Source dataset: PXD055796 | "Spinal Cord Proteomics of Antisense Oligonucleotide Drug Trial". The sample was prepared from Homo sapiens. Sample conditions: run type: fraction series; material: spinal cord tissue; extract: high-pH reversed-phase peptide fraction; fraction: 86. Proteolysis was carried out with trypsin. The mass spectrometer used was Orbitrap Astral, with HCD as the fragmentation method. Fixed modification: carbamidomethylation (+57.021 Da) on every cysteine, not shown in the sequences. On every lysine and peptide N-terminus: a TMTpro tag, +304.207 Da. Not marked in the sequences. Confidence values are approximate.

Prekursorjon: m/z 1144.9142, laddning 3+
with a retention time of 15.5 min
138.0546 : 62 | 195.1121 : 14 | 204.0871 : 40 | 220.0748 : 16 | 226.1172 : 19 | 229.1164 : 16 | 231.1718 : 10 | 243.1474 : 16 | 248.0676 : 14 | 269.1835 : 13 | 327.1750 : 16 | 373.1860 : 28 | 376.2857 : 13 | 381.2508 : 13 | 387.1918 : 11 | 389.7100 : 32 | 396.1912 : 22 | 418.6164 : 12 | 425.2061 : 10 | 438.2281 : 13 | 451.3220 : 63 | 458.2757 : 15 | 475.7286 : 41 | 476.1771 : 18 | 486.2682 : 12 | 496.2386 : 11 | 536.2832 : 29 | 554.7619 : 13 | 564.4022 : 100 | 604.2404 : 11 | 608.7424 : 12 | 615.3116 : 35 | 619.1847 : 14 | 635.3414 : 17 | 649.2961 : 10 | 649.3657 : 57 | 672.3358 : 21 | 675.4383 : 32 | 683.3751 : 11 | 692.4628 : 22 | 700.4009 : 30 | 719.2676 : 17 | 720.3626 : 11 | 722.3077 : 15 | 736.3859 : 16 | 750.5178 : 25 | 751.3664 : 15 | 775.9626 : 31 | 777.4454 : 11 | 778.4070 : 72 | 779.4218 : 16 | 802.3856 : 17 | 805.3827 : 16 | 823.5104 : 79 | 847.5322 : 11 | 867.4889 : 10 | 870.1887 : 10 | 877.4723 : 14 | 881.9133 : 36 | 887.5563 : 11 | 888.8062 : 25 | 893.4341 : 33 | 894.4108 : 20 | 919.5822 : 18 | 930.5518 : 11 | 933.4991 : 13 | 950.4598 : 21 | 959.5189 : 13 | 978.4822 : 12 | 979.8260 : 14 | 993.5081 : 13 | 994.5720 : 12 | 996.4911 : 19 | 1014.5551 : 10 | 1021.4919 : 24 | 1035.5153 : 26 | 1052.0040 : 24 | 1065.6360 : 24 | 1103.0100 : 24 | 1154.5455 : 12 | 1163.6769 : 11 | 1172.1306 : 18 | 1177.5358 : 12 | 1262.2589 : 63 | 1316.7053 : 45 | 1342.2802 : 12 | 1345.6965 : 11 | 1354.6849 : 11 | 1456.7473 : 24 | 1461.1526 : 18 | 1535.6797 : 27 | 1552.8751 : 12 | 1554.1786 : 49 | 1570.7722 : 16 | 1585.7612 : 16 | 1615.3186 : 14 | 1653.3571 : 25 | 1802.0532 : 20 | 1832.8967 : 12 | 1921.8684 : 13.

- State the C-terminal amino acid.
  K (lysine).

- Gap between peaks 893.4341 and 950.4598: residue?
  With a residue mass of 57.0215, glycine (G) matches the gap of 57.0257.

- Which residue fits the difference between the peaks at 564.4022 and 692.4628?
  The spacing comes out at 128.0606. That corresponds to glutamine (Q), residue mass 128.0586.

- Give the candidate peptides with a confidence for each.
  1. ACIEN[Deamidated]GASCIDISGEPQFLELMQLK, confident

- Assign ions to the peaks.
  - 451.3220: y1
- 564.4022: y2
- 692.4628: y3
- 823.5104: y4
- 1065.6360: y6
- 775.9626: y10^2+
- 536.2832: b2
- 649.3657: b3
- 778.4070: b4
- 893.4341: b5
- 950.4598: b6
- 1021.4919: b7
- 675.4383: y3-NH3
- 373.1860: PQF internal
- 486.2682: PQFL internal
- 615.3116: PQFLE internal

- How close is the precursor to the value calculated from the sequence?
  Calculated m/z: 1144.9163; error: -1.9 ppm.

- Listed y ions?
  y1, y2, y3, y4, y6 and y10.

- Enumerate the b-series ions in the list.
  b2, b3, b4, b5, b6 and b7.